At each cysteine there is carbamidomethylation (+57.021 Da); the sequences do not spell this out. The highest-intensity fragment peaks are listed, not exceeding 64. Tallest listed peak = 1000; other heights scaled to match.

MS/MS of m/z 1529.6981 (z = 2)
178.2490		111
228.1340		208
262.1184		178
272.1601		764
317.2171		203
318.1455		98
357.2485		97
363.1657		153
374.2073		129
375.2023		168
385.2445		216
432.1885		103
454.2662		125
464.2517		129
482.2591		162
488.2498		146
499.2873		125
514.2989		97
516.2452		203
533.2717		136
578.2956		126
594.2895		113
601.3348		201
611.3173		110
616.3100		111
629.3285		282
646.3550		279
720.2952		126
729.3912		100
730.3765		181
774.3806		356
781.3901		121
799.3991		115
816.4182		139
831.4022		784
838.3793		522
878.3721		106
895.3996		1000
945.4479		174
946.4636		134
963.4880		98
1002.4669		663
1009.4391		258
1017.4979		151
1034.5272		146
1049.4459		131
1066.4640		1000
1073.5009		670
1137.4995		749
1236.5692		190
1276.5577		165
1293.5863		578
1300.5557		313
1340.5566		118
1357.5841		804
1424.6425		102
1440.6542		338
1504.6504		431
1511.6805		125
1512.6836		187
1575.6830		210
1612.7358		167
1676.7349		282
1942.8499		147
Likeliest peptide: TGIINFTSFASNETAFGYAGNGPM(+31.99)NM(+15.99)IGK
Certainty: probable
Alternatives: none
PTMs: dioxidation on M24 and oxidation on M26 | Calculated monoisotopic mass: 3057.3848 Da | Matched intensity: 84% | Source protein: RagB/SusD family nutrient uptake outer membrane protein (CUB97_06185, A0A2M8M9H4) | Position in protein: 309-337 | Organism: Prevotella intermedia | Neutral mass: 3057.382 Da
Fragment assignments: 228.1340 (int IN); 262.1184 (int NF); 272.1601 (b3); 317.2171 (y3); 318.1455 (int M(+15.99)IG); 357.2485 (a4); 363.1657 (int NFT); 375.2023 (int INF); 385.2445 (b4); 432.1885 (int NM(+15.99)IG); 464.2517 (y4); 482.2591 (b5-NH3); 499.2873 (b5); 514.2989 (y5-CH4SO); 578.2956 (y5); 629.3285 (b6-NH3); 646.3550 (b6); 729.3912 (b7-H2O); 730.3765 (b7-NH3); 774.3806 (y7-CH4SO); 816.4182 (b8-H2O); 831.4022 (y8-CH4SO); 838.3793 (y7); 878.3721 (y8-NH3); 895.3996 (y8); 945.4479 (y9-CH4SO); 963.4880 (b9-H2O); 1002.4669 (y10-CH4SO); 1009.4391 (y9); 1034.5272 (b10-H2O); 1049.4459 (y10-NH3); 1066.4640 (y10); 1073.5009 (y11-CH4SO); 1137.4995 (y11); 1236.5692 (y12-CH4SO); 1293.5863 (y13-CH4SO); 1300.5557 (y12); 1340.5566 (y13-NH3); 1357.5841 (y13); 1440.6542 (y14-CH4SO); 1504.6504 (y14); 1575.6830 (y15); 1612.7358 (y16-CH4SO); 1676.7349 (y16); 1942.8499 (y19-CH4SO)

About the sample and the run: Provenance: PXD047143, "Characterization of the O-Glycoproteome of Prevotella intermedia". The sample was sourced from Prevotella intermedia ATCC 25611 = DSM 20706. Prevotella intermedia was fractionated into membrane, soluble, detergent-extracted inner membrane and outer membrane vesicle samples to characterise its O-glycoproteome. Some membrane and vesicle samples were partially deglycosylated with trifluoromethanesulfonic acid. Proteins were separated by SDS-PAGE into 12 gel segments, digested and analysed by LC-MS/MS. Conditions of this sample: strain: ATCC 25611. The proteins underwent trypsin digestion. Acquisition was done on Orbitrap Fusion Lumos.